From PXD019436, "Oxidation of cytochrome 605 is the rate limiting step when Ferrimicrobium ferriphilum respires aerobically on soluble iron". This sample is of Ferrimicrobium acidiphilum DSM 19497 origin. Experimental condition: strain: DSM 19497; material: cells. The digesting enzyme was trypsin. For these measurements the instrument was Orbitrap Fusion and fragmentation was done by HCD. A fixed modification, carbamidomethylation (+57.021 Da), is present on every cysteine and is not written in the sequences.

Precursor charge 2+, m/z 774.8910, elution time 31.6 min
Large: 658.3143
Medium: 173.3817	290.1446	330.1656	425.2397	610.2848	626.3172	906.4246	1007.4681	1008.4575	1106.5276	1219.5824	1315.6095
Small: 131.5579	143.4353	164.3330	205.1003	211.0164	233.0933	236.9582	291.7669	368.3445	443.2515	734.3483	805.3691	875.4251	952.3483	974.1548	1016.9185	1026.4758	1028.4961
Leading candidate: DITIVTTAESDAQGK
Match probability: 90%
Runners-up: none
Modifications: none
Molecular formula: C64H109N17O27
Error: -0.3 ppm
Matched intensity: 23%
Bond coverage: 5 of 14
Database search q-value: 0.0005
Protein match: Large ribosomal subunit protein uL5 (rplE, A0A0D8FXN9)
Protein positions: 160-174
Organism: Ferrimicrobium acidiphilum
Neutral mass: 1547.767 Da
Cleavage: one end was not made by the enzyme
Residues whose order the peaks leave open: D1-T3, A8-K15
Interpreted peaks: 330.1656: b3, 425.2397: b4-H2O, 443.2515: b4, 805.3691: y8, 906.4246: y9, 1007.4681: y10, 1106.5276: y11